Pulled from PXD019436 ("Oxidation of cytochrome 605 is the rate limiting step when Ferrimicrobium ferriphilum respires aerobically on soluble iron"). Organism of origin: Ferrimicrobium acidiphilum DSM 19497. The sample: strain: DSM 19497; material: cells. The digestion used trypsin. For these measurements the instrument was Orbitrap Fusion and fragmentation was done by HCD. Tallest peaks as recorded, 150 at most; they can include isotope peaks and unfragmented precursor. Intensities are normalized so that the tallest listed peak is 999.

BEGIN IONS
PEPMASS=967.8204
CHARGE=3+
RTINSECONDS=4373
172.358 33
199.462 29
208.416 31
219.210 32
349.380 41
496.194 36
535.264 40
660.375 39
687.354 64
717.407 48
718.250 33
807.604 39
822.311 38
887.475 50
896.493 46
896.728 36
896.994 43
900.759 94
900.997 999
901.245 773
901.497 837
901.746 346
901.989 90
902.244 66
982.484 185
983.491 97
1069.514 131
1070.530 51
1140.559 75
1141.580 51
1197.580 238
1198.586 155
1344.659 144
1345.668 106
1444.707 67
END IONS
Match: TLNAFLGGLWQDGALFGASPEEAFYVK
Assignment confidence: 90%
Formula: C137H197N31O39
Theoretical neutral mass: 2900.4385 Da
Precursor error: +0.3 ppm
Protein: Phage tail sheath protein (FEAC_28460, A0A0D8FR14)
Residues: 452-478
Organism: Ferrimicrobium acidiphilum
Neutral mass: 2900.439 Da
Order not fixed by the main ion series: T1-L6, G8-A14, P20-K27
Ions assigned: 982.48 -> y(8)+; 1069.51 -> y(9)+; 535.26 -> y(9)++; 1140.56 -> y(10)+; 1197.58 -> y(11)+; 1344.66 -> y(12)+; 660.38 -> b(6)+; 717.41 -> b(7)+; 1444.71 -> b(14)+; 983.49 -> y(8)+ isotope; 1198.59 -> y(11)+ isotope; 1345.67 -> y(12)+ isotope